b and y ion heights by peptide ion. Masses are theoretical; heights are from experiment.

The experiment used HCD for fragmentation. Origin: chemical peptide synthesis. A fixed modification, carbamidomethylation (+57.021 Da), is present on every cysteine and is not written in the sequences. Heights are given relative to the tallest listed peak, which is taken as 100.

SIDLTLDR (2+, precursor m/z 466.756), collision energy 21
175.119	2	y1
201.123	38	b2
290.146	2	y2
309.184	1	y5++
316.150	19	b3
366.698	1	y6++
403.230	8	y3
423.240	2	y7++
429.234	3	b4
504.278	22	y4
530.282	1	b5
617.362	14	y5
643.366	1	b6
732.389	100	y6
758.393	1	b7
845.473	1	y7

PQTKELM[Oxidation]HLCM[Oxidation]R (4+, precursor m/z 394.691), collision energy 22
175.119	12	y1
226.119	33	b2
228.134	7	b4++
292.656	24	b5++
298.138	64	y4++
322.154	20	y2
327.166	16	b3
327.832	23	b8+++
349.198	5	b6++
365.527	5	b9+++
366.668	14	y5++
440.185	29	y6++
450.882	84	y10+++
455.261	14	b4
482.185	57	y3
491.245	100	b8++
493.569	56	y11+++
496.727	44	y7++
561.249	31	y8++
595.269	31	y4
732.328	4	y5

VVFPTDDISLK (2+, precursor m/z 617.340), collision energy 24
147.113	1	y1
199.144	33	b2
260.197	1	y2
346.213	13	b3
396.211	1	y7++
443.265	1	b4
444.737	19	y8++
460.313	1	y4
518.271	100	y9++
544.313	1	b5
567.806	1	y10++
575.340	1	y5
659.340	1	b6
690.367	1	y6
774.367	1	b7
791.415	3	y7
888.467	49	y8
1035.536	30	y9
1087.567	1	b10
1134.604	1	y10

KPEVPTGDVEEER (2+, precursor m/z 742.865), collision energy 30
175.119	6	y1
226.155	14	b2
304.162	8	y2
355.198	6	b3
433.204	3	y3
454.266	35	b4
516.236	8	y9++
562.247	1	y4
565.770	3	y10++
661.315	10	y5
678.818	17	y12++
776.342	1	y6
824.415	5	b8
833.364	3	y7
934.411	4	y8
1031.464	100	y9
1052.526	2	b10
1130.532	12	y10
1181.568	3	b11
1259.575	13	y11
1310.611	2	b12
1356.628	16	y12

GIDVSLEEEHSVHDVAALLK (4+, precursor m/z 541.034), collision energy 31
147.113	24	y1
171.113	51	b2
260.197	21	y2
286.140	34	b3
373.281	8	y3
385.208	2	b4
433.758	10	y8++
444.318	6	y4
472.240	2	b5
515.355	10	y5
526.270	7	y14+++
526.809	6	y10++
563.965	16	y15+++
592.976	46	y16+++
595.338	16	y11++
614.424	10	y6
625.999	10	y17+++
659.859	12	y12++
664.341	19	y18+++
724.381	29	y13++
729.451	12	y7
774.352	6	b14++
788.902	66	y14++
845.444	28	y15++
888.960	100	y16++
965.578	5	y9
1052.610	10	y10
1189.669	4	y11

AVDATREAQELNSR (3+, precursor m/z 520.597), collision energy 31
171.113	7	b2
175.119	1	y1
262.151	1	y2
286.140	2	b3
357.177	1	b4
376.194	2	y3
489.278	3	y4
551.784	1	y9++
602.307	7	y10++
618.321	3	y5
637.826	20	y11++
695.339	100	y12++
743.368	1	b7
744.874	3	y13++
746.379	2	y6
814.405	1	b8
817.416	1	y7
942.464	1	b9
946.459	1	y8
1071.506	1	b10

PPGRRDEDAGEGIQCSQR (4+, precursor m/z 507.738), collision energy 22
175.119	4	y1
275.624	5	y4++
303.178	2	y2
339.653	19	y5++
390.210	13	y3
394.183	2	b11+++
413.190	12	b12+++
450.885	4	b13+++
489.227	2	y8++
493.571	17	b14+++
546.914	4	b15+++
550.240	41	y4
590.771	6	b11++
619.281	100	b12++
675.823	58	b13++
678.299	27	y5
739.853	11	b14++

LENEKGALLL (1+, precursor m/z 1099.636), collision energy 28
243.134	4	b2
357.177	9	b3
486.219	30	b4
614.314	16	b5
614.424	20	y6
671.336	19	b6
742.373	59	b7
743.466	6	y7
855.457	100	b8
857.509	11	y8
968.541	95	b9
986.552	6	y9

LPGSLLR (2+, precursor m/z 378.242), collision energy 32
175.119	11	y1
211.144	2	b2
288.203	3	y2
321.700	68	y6++
355.198	3	b4
401.287	5	y3
468.282	2	b5
488.319	20	y4
545.341	100	y5
642.393	40	y6